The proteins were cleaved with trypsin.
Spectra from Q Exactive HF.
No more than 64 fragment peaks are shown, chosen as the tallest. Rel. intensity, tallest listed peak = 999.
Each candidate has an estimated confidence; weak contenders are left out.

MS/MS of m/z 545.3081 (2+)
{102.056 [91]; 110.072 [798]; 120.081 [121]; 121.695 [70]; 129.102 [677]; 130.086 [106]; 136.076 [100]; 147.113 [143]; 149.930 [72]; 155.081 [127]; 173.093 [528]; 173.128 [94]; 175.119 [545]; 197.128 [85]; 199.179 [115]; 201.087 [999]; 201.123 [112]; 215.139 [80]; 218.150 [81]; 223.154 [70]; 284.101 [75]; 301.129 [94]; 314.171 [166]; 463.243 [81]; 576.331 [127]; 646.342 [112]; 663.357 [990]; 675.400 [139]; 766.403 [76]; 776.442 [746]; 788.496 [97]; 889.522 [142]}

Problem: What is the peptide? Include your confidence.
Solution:
1. AEIISLC[Carbamidomethyl]KR, 0.99

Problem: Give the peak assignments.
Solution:
E immonium	102.056
a2	173.093
internal-IS-CO	173.128
y1	175.119
b2	201.087
internal-IS	201.123
b3	314.171
y3	463.243
y4	576.331
y5-NH3	646.342
y5	663.357
y6	776.442
y7	889.522

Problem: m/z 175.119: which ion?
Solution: At m/z 175.119 the ion is y1, which denotes the last residue (R), charge 1+.

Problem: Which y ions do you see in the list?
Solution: y1, y3, y4, y5, y6 and y7.